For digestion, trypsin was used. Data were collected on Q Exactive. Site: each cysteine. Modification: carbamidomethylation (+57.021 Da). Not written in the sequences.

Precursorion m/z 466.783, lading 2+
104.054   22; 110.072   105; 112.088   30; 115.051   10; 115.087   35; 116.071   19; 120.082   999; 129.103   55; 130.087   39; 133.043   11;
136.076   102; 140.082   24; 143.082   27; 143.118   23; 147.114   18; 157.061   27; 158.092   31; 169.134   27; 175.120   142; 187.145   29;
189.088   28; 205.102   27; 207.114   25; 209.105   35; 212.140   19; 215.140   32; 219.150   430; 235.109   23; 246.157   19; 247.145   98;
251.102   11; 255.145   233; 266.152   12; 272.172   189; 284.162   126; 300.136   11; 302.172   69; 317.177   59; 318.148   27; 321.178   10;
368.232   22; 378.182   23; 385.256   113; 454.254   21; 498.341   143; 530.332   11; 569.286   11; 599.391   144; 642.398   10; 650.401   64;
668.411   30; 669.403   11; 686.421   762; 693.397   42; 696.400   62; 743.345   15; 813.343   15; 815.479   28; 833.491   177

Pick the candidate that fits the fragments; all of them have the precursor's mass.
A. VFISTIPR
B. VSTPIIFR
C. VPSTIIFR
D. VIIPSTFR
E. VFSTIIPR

VFSTIIPR (E). Number of matched b and y ions: 6 for A, 2 for B, 3 for C, 2 for D and 8 for E.

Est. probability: 0.99
Fragment annotation:
175.120,y1
272.172,y2
385.256,y3
498.341,y4
599.391,y5
686.421,y6
833.491,y7
247.145,b2
158.092,y1-17
255.145,y2-17
368.232,y3-17
668.411,y6-18
815.479,y7-18
219.150,a2
187.145,internal TI-28
189.088,internal ST
207.114,internal FS-28
215.140,internal TI
235.109,internal FS
284.162,internal STI-18
302.172,internal STI
112.088,immonium R-17
120.082,immonium F